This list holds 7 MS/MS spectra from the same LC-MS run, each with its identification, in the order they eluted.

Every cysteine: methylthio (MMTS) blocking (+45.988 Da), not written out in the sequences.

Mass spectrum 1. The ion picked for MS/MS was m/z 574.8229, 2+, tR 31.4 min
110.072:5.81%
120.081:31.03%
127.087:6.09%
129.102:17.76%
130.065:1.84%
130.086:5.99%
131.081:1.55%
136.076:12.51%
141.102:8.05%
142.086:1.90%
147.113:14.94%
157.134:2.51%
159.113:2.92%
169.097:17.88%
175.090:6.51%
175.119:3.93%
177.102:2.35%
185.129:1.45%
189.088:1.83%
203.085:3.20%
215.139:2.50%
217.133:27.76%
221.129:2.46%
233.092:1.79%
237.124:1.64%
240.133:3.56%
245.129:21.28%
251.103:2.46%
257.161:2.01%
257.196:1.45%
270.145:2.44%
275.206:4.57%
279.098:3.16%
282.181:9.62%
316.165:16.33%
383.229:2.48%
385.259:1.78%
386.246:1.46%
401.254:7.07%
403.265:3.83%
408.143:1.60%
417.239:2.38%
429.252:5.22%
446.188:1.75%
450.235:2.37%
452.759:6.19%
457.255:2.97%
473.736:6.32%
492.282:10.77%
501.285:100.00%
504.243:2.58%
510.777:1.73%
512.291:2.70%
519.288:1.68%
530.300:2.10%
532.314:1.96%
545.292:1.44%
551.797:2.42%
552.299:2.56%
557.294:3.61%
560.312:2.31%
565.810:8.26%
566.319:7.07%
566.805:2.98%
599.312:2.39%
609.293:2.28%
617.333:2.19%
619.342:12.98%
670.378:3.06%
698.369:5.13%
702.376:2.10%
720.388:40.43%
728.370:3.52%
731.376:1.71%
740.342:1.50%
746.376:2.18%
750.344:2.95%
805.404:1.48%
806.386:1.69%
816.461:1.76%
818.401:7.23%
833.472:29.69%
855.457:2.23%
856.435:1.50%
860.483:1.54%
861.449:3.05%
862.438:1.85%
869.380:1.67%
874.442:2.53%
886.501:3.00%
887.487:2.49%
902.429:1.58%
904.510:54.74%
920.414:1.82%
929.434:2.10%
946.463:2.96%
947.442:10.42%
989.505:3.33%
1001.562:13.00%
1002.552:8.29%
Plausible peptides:
1. FPALTSEQKK (0.99)
Precursor mass error: +6.5 ppm
Protein match: Fructose-bisphosphate aldolase B (Aldob, P00884)
Ion assignments: 147.11 (y1 +K), 275.21 (y2 +K), 403.27 (y3 +Q), 532.31 (y4 +E), 619.34 (y5 +S), 720.39 (y6 +T), 833.47 (y7 +L), 417.24 (y7²⁺), 904.51 (y8 +A), 452.76 (y8²⁺), 1001.56 (y9 +P), 501.29 (y9²⁺), 245.13 (b2 +FP), 316.17 (b3 +A), 429.25 (b4 +L), 530.30 (b5 +T), 617.33 (b6 +S), 746.38 (b7 +E), 129.10 (y1-H2O), 130.09 (y1-NH3), 257.20 (y2-H2O), 385.26 (y3-H2O), 702.38 (y6-H2O), 886.50 (y8-H2O), 887.49 (y8-NH3), 492.28 (y9-H2O²⁺), 512.29 (b5-H2O), 217.13 (a2), 401.25 (a4), 565.81 (p-H2O²⁺), 141.10 (int(PA-CO)), 157.13 (int(AL-CO)), 169.10 (int(PA)), 185.13 (int(AL)), 189.09 (int(TS)), 215.14 (int(LT)), 257.16 (int(QK)), 282.18 (int(PAL)), 383.23 (int(PALT)), 446.19 (int(TSEQ)), 120.08 (immonium F)

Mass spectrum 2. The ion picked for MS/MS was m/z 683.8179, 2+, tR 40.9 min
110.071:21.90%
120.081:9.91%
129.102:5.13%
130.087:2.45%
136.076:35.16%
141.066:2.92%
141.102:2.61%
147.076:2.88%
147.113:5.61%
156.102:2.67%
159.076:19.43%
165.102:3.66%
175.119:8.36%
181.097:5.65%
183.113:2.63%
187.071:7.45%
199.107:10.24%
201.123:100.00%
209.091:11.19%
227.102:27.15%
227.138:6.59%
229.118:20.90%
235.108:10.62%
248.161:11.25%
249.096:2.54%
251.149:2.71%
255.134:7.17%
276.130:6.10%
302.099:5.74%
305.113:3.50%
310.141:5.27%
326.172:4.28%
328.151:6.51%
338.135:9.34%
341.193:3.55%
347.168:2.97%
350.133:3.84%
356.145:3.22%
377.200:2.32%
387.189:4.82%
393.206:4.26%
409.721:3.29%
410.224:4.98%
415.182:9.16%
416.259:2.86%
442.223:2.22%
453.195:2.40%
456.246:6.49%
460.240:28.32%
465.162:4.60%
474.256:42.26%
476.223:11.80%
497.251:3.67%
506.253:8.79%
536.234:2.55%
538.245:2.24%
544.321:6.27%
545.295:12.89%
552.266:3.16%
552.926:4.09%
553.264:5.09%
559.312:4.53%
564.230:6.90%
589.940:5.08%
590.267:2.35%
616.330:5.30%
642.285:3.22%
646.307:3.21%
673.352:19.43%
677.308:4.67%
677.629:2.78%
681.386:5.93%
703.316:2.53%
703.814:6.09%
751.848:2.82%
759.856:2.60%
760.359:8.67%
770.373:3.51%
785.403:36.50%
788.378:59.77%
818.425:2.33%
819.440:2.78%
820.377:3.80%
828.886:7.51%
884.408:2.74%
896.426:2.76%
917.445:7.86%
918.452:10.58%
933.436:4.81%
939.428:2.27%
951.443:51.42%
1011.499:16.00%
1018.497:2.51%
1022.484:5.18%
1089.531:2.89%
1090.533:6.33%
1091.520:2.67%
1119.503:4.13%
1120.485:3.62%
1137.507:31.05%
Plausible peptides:
1. EPEPEPEVPDTK (0.90)
Precursor mass error: -6.4 ppm
Protein match: Small ribosomal subunit protein uS5m (Mrps5, D3ZYT2)
Ion assignments: 147.11 (y1 +K), 248.16 (y2 +T), 460.24 (y4 +PD), 559.31 (y5 +V), 785.40 (y7 +PE), 393.21 (y7²⁺), 1011.50 (y9 +PE), 506.25 (y9²⁺), 227.10 (b2 +EP), 356.15 (b3 +E), 453.20 (b4 +P), 129.10 (y1-H2O), 130.09 (y1-NH3), 497.25 (y9-H2O²⁺), 209.09 (b2-H2O), 338.14 (b3-H2O), 564.23 (b5-H2O), 199.11 (a2), 328.15 (a3), 326.17 (int(PEV)), 552.27 (int(PEPEV))

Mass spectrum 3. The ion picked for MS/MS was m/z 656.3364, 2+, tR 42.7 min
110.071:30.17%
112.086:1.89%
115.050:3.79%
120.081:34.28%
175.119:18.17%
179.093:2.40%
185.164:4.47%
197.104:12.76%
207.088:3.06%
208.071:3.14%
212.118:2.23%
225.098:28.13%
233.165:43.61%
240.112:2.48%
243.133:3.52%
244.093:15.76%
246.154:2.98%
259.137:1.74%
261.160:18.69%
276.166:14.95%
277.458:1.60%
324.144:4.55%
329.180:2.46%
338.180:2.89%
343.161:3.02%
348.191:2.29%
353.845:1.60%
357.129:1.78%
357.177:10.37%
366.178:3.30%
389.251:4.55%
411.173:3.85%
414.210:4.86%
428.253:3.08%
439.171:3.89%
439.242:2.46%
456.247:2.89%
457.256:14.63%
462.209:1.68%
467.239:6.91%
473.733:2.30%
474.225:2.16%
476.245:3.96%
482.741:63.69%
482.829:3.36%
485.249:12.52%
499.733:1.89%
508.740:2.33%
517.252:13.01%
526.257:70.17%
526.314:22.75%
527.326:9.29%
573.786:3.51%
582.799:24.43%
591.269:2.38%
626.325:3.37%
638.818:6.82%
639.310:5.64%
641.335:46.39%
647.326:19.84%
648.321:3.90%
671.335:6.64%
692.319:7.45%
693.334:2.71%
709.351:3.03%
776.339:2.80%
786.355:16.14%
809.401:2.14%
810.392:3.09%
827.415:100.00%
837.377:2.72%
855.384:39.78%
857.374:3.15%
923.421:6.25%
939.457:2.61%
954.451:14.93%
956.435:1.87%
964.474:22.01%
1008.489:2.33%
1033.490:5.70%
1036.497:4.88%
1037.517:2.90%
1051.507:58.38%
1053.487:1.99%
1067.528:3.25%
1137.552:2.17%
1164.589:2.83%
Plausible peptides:
1. FLSHWDHITR (0.99)
Precursor mass error: +4.8 ppm
Protein match: Enoyl-CoA hydratase, mitochondrial (Echs1, P14604)
Ion assignments: 175.12 (y1 +R), 276.17 (y2 +T), 389.25 (y3 +I), 526.31 (y4 +H), 641.34 (y5 +D), 827.42 (y6 +W), 414.21 (y6²⁺), 964.47 (y7 +H), 482.74 (y7²⁺), 1051.51 (y8 +S), 526.26 (y8²⁺), 1164.59 (y9 +L), 582.80 (y9²⁺), 261.16 (b2 +FL), 348.19 (b3 +S), 485.25 (b4 +H), 671.34 (b5 +W), 786.36 (b6 +D), 923.42 (b7 +H), 462.21 (b7²⁺), 1036.50 (b8 +I), 1137.55 (b9 +T), 259.14 (y2-NH3), 809.40 (y6-H2O), 810.39 (y6-NH3), 473.73 (y7-H2O²⁺), 474.23 (y7-NH3²⁺), 1033.49 (y8-H2O), 517.25 (y8-H2O²⁺), 467.24 (b4-H2O), 233.17 (a2), 457.26 (a4), 647.33 (p-H2O²⁺), 197.10 (int(SH-CO)), 207.09 (int(SH-H2O)), 225.10 (int(SH)), 324.14 (int(HW)), 338.18 (int(LSH)), 366.18 (int(DHI)), 439.17 (int(HWD)), 110.07 (immonium H), 112.09 (immonium R-NH3), 120.08 (immonium F)

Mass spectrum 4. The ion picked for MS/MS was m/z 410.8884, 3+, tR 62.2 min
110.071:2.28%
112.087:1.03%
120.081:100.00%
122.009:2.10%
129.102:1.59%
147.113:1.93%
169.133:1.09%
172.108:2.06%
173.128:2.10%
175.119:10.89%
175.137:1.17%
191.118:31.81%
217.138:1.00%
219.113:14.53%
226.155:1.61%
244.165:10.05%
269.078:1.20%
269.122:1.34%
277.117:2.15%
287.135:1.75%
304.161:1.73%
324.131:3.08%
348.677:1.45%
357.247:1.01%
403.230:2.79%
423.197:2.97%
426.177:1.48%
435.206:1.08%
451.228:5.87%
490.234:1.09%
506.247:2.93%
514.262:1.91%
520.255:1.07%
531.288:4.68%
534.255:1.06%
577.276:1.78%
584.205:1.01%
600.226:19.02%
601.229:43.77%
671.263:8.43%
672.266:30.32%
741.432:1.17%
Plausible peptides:
1. IMGTSPLQIDR (0.90)
Precursor mass error: -0.4 ppm
Protein match: Carbamoyl-phosphate synthase [ammonia], mitochondrial (Cps1, P07756)
Ion assignments: 175.12 (y1 +R), 403.23 (y3 +ID), 531.29 (y4 +Q), 741.43 (y6 +PL), 490.23 (b5), 514.26 (y4-NH3), 217.14 (a2), 112.09 (immonium R-NH3)
Probable co-eluting peptide: GEHVPGFCLPK (3+), giving 147.11 (y1), 244.17 (y2), 324.13 (b3), 357.25 (y3), 423.20 (b4), 506.25 (y4), 520.26 (b5), 577.28 (b6)

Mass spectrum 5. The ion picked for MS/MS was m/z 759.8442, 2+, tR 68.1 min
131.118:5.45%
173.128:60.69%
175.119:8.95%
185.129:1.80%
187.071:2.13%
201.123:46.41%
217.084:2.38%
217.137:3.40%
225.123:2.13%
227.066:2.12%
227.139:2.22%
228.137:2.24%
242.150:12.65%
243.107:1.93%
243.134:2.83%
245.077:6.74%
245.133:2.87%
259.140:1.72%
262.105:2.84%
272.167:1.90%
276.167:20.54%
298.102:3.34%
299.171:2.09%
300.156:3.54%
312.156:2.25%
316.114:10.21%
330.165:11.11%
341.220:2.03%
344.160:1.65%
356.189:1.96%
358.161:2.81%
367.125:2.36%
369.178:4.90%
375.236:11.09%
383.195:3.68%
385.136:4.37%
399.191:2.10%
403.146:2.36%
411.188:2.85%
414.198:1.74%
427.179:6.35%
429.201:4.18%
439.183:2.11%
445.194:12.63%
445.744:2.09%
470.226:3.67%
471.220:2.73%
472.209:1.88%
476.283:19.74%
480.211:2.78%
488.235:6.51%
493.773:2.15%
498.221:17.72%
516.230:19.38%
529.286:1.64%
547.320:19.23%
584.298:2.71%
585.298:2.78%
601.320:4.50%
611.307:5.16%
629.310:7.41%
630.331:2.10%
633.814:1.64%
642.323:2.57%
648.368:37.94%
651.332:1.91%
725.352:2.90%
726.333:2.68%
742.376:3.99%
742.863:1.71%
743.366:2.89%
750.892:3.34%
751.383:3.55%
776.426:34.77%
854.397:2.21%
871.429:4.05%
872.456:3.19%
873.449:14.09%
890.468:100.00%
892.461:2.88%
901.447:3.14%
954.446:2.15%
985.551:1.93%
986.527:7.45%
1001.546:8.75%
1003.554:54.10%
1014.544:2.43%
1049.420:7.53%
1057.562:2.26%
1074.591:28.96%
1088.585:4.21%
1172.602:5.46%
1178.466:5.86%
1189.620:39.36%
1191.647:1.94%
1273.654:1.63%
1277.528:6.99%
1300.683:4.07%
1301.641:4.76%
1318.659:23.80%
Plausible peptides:
1. LQVEGGGCSGFQYK (0.90)
Precursor mass error: +6.3 ppm
Protein match: Iron-sulfur cluster assembly 2 homolog, mitochondrial (Isca2, A0A8I5ZSL2)
Ion assignments: 585.30 (y4), 642.32 (y5 +G), 1049.42 (y10), 1178.47 (y11 +E), 1277.53 (y12 +V), 242.15 (b2 +LQ), 341.22 (b3 +V), 584.30 (b6 +EGG), 225.12 (b2-NH3)

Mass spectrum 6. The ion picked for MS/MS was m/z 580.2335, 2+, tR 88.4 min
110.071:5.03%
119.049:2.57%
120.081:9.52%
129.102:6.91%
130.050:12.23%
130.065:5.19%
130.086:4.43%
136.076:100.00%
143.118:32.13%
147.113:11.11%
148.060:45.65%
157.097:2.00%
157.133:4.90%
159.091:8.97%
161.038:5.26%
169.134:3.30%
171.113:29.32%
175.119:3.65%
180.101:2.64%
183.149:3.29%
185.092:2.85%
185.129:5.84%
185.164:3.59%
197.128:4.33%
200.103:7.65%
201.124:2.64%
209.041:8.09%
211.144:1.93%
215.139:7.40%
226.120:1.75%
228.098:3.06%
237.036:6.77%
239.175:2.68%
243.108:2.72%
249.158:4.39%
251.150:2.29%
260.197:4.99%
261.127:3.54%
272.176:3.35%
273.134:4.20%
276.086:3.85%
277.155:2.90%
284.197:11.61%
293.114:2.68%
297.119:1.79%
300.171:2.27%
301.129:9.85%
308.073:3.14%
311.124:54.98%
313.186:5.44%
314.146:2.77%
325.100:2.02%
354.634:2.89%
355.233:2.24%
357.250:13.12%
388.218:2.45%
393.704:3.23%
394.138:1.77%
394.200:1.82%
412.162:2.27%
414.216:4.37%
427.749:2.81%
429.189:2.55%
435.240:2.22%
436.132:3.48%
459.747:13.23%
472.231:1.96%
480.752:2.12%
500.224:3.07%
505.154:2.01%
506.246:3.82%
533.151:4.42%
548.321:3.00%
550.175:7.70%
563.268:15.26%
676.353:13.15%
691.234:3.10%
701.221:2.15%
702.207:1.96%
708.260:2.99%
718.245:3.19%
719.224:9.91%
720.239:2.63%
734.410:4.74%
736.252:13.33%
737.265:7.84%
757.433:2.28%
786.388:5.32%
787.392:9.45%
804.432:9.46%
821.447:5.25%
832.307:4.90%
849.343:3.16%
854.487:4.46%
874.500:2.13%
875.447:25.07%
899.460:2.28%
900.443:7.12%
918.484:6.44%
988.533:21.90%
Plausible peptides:
1. SCAQNWIYE (0.99)
Precursor mass error: +4.3 ppm
Protein match: Nucleoside diphosphate kinase A (Nme1, Q05982)
Ion assignments: 148.06 (y1 +E), 311.12 (y2 +Y), 237.04 (b2 +SC), 308.07 (b3 +A), 436.13 (b4 +Q), 550.18 (b5 +N), 736.25 (b6 +W), 849.34 (b7 +I), 130.05 (y1-H2O), 293.11 (y2-H2O), 533.15 (b5-NH3), 718.25 (b6-H2O), 719.22 (b6-NH3), 832.31 (b7-NH3), 209.04 (a2), 708.26 (a6), 314.15 (int(AQN)), 414.22 (int(NWI)), 429.19 (int(QNW)), 500.22 (int(AQNW)), 136.08 (immonium Y), 159.09 (immonium W)
Probable co-eluting peptide: AVLAQLGCPIK (2+), giving 147.11 (y1), 171.11 (b2), 260.20 (y2), 284.20 (b3), 355.23 (b4), 357.25 (y3), 506.25 (y4), 563.27 (y5), 676.35 (y6), 875.45 (y8), 988.53 (y9)

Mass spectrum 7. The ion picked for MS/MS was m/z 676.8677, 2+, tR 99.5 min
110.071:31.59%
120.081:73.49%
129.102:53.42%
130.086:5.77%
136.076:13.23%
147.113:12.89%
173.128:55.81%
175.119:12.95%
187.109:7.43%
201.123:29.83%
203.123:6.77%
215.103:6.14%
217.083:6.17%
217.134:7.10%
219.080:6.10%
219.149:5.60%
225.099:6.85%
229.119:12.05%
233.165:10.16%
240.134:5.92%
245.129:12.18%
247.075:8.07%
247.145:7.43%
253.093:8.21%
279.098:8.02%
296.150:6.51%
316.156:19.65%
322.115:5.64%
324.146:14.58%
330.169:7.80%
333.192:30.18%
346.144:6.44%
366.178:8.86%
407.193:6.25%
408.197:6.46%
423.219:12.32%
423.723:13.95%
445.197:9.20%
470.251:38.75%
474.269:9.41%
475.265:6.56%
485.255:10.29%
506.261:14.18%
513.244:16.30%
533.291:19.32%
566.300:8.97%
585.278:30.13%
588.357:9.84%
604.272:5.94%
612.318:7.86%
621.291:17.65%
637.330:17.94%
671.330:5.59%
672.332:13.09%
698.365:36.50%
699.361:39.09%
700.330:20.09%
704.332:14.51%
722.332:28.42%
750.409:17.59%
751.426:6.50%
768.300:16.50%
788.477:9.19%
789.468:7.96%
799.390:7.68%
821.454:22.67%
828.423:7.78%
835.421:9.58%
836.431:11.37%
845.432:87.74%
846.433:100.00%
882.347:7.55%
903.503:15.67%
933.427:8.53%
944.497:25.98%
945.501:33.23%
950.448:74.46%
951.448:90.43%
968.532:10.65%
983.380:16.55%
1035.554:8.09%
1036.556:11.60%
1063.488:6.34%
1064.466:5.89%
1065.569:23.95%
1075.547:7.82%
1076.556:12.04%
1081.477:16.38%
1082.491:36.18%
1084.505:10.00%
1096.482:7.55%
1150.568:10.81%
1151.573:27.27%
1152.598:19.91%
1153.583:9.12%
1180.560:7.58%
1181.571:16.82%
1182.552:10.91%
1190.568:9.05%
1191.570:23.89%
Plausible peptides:
1. SLSPFAIAYLDR (0.99)
Precursor mass error: +5.4 ppm
Protein match: Transmembrane protein 214 (Tmem214, A1L1L2)
Ion assignments: 175.12 (y1 +R), 566.30 (y4 +YLD), 637.33 (y5 +A), 750.41 (y6 +I), 821.45 (y7 +A), 968.53 (y8 +F), 1065.57 (y9 +P), 533.29 (y9²⁺), 1152.60 (y10 +S), 201.12 (b2 +SL), 173.13 (a2), 120.08 (immonium F), 136.08 (immonium Y)
Probable co-eluting peptide: KYDVDTLDMVFLDHWK (3+), giving 147.11 (y1), 333.19 (y2), 407.19 (b3), 470.25 (y3), 506.26 (b4), 585.28 (y4), 621.29 (b5), 698.37 (y5), 722.33 (b6), 835.42 (b7), 845.43 (y6), 944.50 (y7), 950.45 (b8), 1180.56 (b10), 1190.57 (y9)

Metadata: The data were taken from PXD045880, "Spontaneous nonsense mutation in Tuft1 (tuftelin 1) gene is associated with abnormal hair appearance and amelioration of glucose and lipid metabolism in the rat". The specimen is from Rattus norvegicus. The study asks how a spontaneous nonsense mutation in the Tuft1 gene, found in the BXH6 recombinant inbred rat strain, affects glucose and lipid metabolism. Liver proteomes of four wild-type and four Tuft1 mutant BXH6 rats were compared by label-free DDA proteomics. Conditions of this sample: strain: BXH6 recombinant inbred; material: liver; genotype: wild type. For digestion, trypsin was used. MS2 spectra: HCD, acquired on Orbitrap Exploris 480.